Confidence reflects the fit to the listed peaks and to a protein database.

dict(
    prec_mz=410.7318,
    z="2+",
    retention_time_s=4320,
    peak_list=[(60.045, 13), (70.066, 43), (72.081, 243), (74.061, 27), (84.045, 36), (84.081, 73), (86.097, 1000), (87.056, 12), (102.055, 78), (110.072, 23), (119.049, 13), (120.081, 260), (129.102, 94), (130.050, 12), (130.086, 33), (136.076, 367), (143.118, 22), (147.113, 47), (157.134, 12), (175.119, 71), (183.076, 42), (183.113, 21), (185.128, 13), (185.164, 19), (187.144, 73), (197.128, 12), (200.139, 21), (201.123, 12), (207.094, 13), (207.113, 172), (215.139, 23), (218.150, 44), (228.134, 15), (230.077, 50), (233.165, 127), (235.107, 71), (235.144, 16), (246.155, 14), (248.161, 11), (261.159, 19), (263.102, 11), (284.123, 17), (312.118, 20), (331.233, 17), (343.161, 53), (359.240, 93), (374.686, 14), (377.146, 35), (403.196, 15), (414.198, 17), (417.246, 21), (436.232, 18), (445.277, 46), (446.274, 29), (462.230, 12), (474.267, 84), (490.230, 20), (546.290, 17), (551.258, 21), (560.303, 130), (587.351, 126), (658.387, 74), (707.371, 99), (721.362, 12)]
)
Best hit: LFDNLAK - near certain
Mods: none
Formula: C38H61N9O11
Theoretical neutral mass: 819.4491 Da
Mass error: -0.0 ppm
Share of listed intensity explained: 55%
Measured neutral mass: 819.449 Da
Order not fixed by the main ion series: none
Peak annotations: 86.097 is imm(L/I); 120.081 is imm(F); 560.303 is y5; 233.165 is a2; 707.371 is y6; 129.102 is y1-H2O; 84.081 is imm(K-NH3); 235.107 is int(FD-CO); 343.161 is int(DNL); 230.077 is int(DN); 147.113 is y1; 445.277 is y4; 218.150 is y2; 377.146 is int(FDN); 130.086 is y1-NH3; 200.139 is y2-H2O; 490.230 is b4; 261.159 is b2; 414.198 is int(DNLA); 331.233 is y3; 228.134 is int(NL); 185.128 is int(LA); 157.134 is int(LA-CO); 201.123 is y2-NH3; 87.056 is imm(N); 263.102 is int(FD)

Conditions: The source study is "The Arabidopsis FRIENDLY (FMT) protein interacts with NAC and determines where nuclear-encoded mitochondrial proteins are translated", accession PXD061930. Sample source (organism): Arabidopsis thaliana. Recorded for this sample: material: seedlings; time: 8 days growth, 6 h biotin labelling; medium: liquid medium; extract: streptavidin-purified biotinylated proteins, on-bead trypsin digest. Peptides were generated by digestion with trypsin. Data acquired on Q Exactive Plus.